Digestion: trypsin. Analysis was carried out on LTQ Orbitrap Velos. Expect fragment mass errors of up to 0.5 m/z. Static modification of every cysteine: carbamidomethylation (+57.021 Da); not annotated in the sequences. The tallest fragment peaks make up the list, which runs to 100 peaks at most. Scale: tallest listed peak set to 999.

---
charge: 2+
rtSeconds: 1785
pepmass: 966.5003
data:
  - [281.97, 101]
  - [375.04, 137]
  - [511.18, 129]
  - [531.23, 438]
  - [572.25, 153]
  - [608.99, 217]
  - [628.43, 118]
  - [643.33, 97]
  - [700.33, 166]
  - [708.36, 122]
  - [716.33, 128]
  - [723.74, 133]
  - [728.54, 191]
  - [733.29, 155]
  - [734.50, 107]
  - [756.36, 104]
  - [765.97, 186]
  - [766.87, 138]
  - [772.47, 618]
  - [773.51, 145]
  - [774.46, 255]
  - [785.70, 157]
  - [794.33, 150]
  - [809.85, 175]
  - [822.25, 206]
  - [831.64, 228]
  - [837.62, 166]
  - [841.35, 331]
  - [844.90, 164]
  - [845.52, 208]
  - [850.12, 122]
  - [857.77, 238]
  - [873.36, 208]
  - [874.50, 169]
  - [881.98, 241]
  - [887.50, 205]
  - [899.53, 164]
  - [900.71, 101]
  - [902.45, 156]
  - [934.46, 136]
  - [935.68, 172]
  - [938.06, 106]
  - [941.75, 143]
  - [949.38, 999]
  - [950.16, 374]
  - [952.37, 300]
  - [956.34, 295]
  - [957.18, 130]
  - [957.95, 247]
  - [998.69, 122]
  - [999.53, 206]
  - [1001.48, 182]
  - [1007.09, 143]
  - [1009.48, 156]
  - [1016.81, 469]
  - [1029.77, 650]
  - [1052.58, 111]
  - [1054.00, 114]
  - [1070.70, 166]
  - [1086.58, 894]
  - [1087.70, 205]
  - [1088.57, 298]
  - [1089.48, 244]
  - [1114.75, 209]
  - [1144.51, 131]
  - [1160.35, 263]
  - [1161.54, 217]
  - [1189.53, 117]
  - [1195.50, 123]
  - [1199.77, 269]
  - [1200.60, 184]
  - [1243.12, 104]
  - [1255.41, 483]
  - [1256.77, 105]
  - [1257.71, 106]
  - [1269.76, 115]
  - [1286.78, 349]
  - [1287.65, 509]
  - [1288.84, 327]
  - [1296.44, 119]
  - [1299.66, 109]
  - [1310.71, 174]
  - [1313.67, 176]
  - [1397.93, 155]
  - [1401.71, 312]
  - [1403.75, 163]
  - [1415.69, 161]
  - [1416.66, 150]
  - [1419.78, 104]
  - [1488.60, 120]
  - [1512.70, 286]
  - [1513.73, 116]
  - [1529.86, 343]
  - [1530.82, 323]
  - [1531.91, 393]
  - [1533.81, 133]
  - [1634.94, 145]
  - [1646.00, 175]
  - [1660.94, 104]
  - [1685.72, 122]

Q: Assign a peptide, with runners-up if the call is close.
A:
1. MSALNESLAQDKLELNR [secure]

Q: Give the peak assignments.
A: 531.23 is y4, 772.47 is y6, 887.50 is y7, 1086.58 is y9, 1199.77 is y10, 1286.78 is y11, 1415.69 is y12, 1529.86 is y13, 733.29 is b7, 1401.71 is b13, 716.33 is b7-NH3, 899.53 is b9-H2O, 1512.70 is b14-H2O or y13-NH3, 773.51 is y6 isotope, 900.71 is b9-H2O isotope, 1087.70 is y9 isotope, 1200.60 is y10 isotope, 1416.66 is y12 isotope

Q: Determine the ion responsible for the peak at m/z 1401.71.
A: For m/z 1401.71, the assignment is b13: the first 13 residues (MSALNESLAQDKL), charge 1+.

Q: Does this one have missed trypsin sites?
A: Yes; the enzyme missed 1, after K12.

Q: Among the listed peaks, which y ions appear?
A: y4, y6, y7, y9, y10, y11, y12 and y13.

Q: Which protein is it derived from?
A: Ciliary rootlet coiled-coil, rootletin (Crocc, A0A8I5ZN13), residues 743 to 759; the same sequence is also encoded elsewhere (other genes: 1).